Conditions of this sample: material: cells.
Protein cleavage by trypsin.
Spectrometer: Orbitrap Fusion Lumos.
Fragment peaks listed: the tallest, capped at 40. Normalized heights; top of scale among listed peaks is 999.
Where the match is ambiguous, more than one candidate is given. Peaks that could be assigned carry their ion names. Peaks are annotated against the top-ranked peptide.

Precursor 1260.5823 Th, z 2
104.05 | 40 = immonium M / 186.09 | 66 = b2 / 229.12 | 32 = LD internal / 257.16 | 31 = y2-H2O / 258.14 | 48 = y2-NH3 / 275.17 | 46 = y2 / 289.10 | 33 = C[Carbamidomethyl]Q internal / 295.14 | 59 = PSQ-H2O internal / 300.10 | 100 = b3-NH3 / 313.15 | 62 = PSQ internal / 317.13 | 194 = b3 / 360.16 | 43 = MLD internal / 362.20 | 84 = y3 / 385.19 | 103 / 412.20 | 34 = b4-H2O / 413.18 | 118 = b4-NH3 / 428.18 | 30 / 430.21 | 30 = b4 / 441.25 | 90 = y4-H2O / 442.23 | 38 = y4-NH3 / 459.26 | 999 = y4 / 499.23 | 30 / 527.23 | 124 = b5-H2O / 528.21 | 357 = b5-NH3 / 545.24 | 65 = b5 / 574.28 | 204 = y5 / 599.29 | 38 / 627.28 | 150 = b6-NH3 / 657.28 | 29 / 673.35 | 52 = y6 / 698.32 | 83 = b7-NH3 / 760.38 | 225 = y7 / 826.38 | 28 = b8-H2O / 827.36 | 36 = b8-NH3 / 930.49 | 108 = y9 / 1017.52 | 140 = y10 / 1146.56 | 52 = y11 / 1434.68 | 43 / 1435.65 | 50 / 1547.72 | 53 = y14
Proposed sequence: QGMLDVAEELC[Carbamidomethyl]QESGLSVDPSQK
Est. probability: 99%
Formula: C103H170N28O41S2 | Precursor error: -0.8 ppm | Intensity explained: 92% | Measured neutral mass: 2519.150 Da | Stretches of unproven order: Q1-G2, V6-E9, L10-Q12, G15-L16, Q22-K23